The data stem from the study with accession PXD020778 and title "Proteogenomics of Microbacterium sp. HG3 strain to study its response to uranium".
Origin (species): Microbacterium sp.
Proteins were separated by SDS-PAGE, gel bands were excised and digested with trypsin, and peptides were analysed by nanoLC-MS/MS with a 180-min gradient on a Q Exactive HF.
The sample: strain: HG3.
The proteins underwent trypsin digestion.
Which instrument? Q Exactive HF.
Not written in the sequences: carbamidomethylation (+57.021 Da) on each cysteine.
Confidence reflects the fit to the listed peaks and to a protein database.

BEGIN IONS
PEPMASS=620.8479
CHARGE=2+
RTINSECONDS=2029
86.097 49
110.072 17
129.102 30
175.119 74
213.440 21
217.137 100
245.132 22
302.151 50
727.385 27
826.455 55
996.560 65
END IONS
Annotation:
Imm-L/I: 86.10
Imm-H: 110.07
y1: 175.12
a2: 217.14
b2: 245.13
b3: 302.15
y7: 727.39
y8: 826.46
y10: 996.56
Best candidate: MIGIVAVSHSAR - highly likely, 90%
Monoisotopic mass: 1239.6758 Da
Share of listed intensity explained: 90%
Backbone bonds with an ion: 5 of 11
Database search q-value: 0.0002
Neutral mass: 1239.681 Da
Residues the ladder does not order: M1-I2, A6-A11